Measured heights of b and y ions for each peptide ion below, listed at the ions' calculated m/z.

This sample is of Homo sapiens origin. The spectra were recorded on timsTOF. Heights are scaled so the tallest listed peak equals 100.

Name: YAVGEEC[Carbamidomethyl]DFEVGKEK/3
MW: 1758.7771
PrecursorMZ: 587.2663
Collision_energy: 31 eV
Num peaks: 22
235.1077 14 b2
334.1761 22 b3
404.2504 12 y3
418.7292 23 y7++
461.2718 13 y4
520.2402 10 b5
556.2581 31 y9++
560.3402 21 y5
620.7794 19 y10++
649.2828 10 b6
685.3007 20 y11++
689.3828 9 y6
713.8114 22 y12++
763.3456 100 y13++
798.8641 22 y14++
836.4512 11 y7
924.3404 13 b8
951.4782 14 y8
1071.4088 9 b9
1111.5088 10 y9
1240.5514 8 y10
1426.6155 10 y12

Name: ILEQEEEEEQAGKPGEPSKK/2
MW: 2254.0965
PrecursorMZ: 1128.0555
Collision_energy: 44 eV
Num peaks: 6
588.3351 33 y5
645.3566 72 y6
742.4094 37 y7
1000.4470 100 b8
1129.4895 33 b9
1257.5481 88 b10

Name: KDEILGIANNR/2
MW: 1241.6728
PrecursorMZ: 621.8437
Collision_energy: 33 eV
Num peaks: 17
244.1292 12 b2
289.1619 9 y2
373.1718 27 b3
403.2048 6 y3
474.2419 9 y4
486.2558 12 b4
587.3260 8 y5
599.3399 8 b5
644.3475 100 y6
656.3614 8 b6
757.4315 52 y7
769.4454 12 b7
840.4825 4 b8
870.5156 15 y8
954.5255 15 b9
999.5582 9 y9
1114.5851 13 y10

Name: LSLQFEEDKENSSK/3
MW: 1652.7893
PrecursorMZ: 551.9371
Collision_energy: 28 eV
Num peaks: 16
201.1234 42 b2
321.1768 37 y3
435.2198 28 y4
442.2660 32 b4
533.2384 53 y9++
545.7744 62 b9++
564.2624 32 y5
606.7726 100 y10++
670.8019 44 y11++
692.3574 33 y6
727.3439 71 y12++
770.8599 65 y13++
807.3843 19 y7
936.4269 16 y8
1065.4695 42 y9
1212.5378 28 y10

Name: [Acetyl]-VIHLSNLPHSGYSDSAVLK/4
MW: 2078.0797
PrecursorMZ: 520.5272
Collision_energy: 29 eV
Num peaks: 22
259.1708 24 y5++
260.1969 68 y2
359.2653 35 y3
360.2003 51 y7++
430.3024 100 y4
441.7320 45 y8++
517.3344 76 y5
570.8116 52 b10++
582.2882 44 y11++
599.3224 29 b11++
630.8146 63 y12++
632.3614 65 y6
687.3566 73 y13++
719.3934 48 y7
724.3701 17 b13++
882.4567 27 y8
939.4782 55 y9
969.5076 46 y18++
1026.5103 35 y10
1053.5840 17 b9
1140.6160 55 b10
1649.7919 10 b15

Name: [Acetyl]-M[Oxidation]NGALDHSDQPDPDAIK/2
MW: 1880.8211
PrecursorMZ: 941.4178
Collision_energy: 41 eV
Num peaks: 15
331.2340 82 y3
361.1176 100 b3
432.1548 39 b4
543.3137 72 y5
658.3406 61 y6
755.3934 49 y7
797.3246 37 b7
883.4520 65 y8
998.4789 66 y9
1085.5110 91 y10
1127.4423 51 b10
1222.5698 29 y11
1337.5968 96 y12
1339.5220 84 b12
1551.6017 54 b14

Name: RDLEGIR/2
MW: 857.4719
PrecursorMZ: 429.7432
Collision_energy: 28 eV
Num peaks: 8
288.2030 12 y2
345.2245 30 y3
385.2194 33 b3
474.2671 40 y4
514.2620 24 b4
571.2834 100 b5
684.3675 46 b6
702.3781 21 y6

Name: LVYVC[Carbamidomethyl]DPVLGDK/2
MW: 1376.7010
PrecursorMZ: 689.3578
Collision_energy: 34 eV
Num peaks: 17
213.1598 24 b2
319.1612 32 y3
376.2231 25 b3
432.2453 54 y4
475.2915 33 b4
531.3137 23 y5
628.3665 32 y6
635.3221 19 b5
743.3934 15 y7
750.3491 17 b6
847.4019 12 b7
903.4241 100 y8
946.4703 15 b8
1002.4924 15 y9
1059.5543 22 b9
1165.5558 57 y10
1264.6241 11 y11

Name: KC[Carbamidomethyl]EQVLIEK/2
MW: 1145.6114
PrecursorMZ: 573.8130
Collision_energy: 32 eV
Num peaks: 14
276.1554 74 y2
289.1329 31 b2
389.2395 88 y3
418.1755 44 b3
502.3235 100 y4
546.2341 87 b4
601.3920 39 y5
645.3025 44 b5
729.4505 26 y6
758.3865 30 b6
858.4931 73 y7
871.4706 62 b7
1000.5132 12 b8
1018.5237 30 y8